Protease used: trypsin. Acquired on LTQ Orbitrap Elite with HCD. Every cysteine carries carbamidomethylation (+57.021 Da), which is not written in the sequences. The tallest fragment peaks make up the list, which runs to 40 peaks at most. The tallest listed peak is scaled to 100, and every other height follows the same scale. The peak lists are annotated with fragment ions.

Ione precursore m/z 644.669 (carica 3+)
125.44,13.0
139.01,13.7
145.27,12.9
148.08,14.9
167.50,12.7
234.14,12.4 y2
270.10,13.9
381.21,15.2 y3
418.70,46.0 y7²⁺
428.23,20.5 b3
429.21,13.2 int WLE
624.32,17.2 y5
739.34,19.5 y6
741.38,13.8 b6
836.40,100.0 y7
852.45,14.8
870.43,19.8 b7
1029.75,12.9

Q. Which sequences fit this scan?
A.
1. IQWLEAEIIPDGWFSK, probability 99%

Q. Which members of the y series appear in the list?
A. y2, y3, y5, y6 and y7.